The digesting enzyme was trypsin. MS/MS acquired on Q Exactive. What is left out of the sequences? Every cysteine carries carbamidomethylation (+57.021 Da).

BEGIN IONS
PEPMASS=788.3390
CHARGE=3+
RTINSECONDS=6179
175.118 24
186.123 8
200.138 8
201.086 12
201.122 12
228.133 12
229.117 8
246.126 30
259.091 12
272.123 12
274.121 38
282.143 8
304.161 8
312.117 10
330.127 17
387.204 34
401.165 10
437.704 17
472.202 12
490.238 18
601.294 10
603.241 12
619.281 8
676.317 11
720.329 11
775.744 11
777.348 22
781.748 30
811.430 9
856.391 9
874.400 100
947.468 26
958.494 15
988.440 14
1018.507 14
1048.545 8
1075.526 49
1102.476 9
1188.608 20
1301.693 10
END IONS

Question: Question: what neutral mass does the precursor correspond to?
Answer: 2361.995 Da [(m/z − 1.00728) × 3].

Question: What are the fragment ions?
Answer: y1+ (175.118); internal AE (201.086); internal DL-CO (201.122); internal DL (229.117); internal EE (259.091); b3+ (272.123); y2+ (304.161); internal AEE-H2O (312.117); internal AEE (330.127); b4+ (401.165); y7++ (437.704); b5+ (472.202); y3+ (490.238); b6+ (603.241); y4+ (619.281); y5+ (720.329); y6+ (777.348); y7-H2O+ (856.391); y7+ (874.400); y8+ (988.440); y9+ (1102.476)

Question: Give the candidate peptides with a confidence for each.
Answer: AAEEAMVSDLDENNPGTEWER - confident

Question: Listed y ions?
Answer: y1, y2, y3, y4, y5, y6, y7, y8 and y9.

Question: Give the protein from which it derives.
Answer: Clathrin light chain (CLTA, A0A671V0X9), residues 177 to 197.